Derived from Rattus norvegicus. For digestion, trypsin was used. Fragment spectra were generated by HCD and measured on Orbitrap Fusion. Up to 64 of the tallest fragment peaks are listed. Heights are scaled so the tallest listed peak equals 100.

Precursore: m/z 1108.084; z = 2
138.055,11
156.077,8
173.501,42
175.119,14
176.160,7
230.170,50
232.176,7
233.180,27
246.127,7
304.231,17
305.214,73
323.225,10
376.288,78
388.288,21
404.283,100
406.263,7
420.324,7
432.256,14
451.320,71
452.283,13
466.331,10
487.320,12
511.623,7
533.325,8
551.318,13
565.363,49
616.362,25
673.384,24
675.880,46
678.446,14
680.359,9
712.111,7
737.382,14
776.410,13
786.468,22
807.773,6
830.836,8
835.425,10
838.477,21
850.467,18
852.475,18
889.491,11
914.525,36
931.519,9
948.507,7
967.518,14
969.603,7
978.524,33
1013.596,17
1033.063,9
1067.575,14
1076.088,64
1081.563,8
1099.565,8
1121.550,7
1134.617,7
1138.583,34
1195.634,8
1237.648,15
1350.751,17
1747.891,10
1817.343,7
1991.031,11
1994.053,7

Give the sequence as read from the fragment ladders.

With a charge of 2+, the precursor at m/z 1108.084 amounts to 2214.153 Da as a neutral molecule.

Here is the y series, read from the C-terminus and starting from water plus a proton (19.018):
y1 451.320: +432.302 = K(+304.21)
y2 565.363: +114.043 = N
y3 678.446: +113.083 = L/I
y4 838.477: +160.031 = C(+57.02)
y5 967.518: +129.041 = E
y6 1081.563: +114.045 = N
y7 1138.583: +57.020 = G
y8 1237.648: +99.065 = V
From the final y ion to the whole peptide (MH+): 977.51 = a stretch that the mass alone does not identify

We read the b series from the N-terminus, starting from a proton (1.007):
b1 404.283: +403.276 = V with the terminal +304.21
b2 551.318: +147.035 = M(+15.99)
b3 680.359: +129.041 = E
b4 737.382: +57.023 = G
b5 850.467: +113.085 = L/I
b6 978.524: +128.057 = Q
b(n) 1134.617: +156.093 = possibly R, or G + V

(tmtpro)-VM(ox)EGLQVGNEC(cam)LNK(tmtpro) matches; calculated mass 2214.163 Da. The masses do not tell L from I, so that choice is not read from the ladders.

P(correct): 99%
Peak identities: b1 = 404.283, a1 = 376.288, cleaved tag = 305.214, y1 = 451.320, precursor-64^2 = 1076.088, y2 = 565.363, b6-64 = 914.525, y7 = 1138.583, b6 = 978.524, b3-64 = 616.362, b4-64 = 673.384, b5-64 = 786.468, y4 = 838.477, b5 = 850.467, b7-64 = 1013.596, y8 = 1237.648, y3 = 678.446, b4 = 737.382, y5 = 967.518, b2 = 551.318, b2-64 = 487.320, y13-64 = 1747.891, b3 = 680.359, precursor-17^2 = 1099.565, y6 = 1081.563, y7-17 = 1121.550, b8 = 1134.617